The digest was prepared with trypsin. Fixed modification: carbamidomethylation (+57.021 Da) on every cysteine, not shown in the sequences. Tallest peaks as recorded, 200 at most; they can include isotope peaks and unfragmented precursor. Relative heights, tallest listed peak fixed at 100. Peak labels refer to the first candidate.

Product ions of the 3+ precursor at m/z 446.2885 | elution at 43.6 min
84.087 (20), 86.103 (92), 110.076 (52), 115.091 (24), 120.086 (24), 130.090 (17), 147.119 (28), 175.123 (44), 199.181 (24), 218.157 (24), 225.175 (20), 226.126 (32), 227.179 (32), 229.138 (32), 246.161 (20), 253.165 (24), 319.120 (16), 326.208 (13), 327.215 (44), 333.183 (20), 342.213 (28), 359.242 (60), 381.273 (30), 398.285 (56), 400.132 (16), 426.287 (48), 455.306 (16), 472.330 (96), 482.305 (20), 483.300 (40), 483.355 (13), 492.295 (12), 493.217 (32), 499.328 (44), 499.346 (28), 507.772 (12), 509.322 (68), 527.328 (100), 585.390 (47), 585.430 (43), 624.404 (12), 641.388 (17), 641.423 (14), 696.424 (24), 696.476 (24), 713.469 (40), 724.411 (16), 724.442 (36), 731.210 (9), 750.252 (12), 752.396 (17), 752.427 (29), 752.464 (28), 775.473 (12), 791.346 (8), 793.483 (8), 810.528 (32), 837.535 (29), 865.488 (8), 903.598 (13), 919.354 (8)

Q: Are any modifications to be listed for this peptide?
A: None.

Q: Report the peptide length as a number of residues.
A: 12 residues in total.

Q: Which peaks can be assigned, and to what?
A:
mz,ion
175.123,y1
246.161,y2
359.242,y3
472.330,y4
585.390,y5
713.469,y6
810.528,y7
327.215,b3
426.287,b4
527.328,b5
624.404,b6
752.427,b7
229.138,y2-NH3
342.213,y3-NH3
455.306,y4-NH3
696.424,y6-NH3
793.483,y7-NH3
253.165,b2-NH3
509.322,b5-H2O
398.285,a4
499.346,a5
724.442,a7
199.181,internal-II-CO
227.179,internal-II

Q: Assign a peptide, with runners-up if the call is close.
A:
* RLGVTPQIILAR (confident, 99%)

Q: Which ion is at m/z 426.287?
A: m/z 426.287 is labelled b4, which refers to the first 4 residues (RLGV), charge 1+.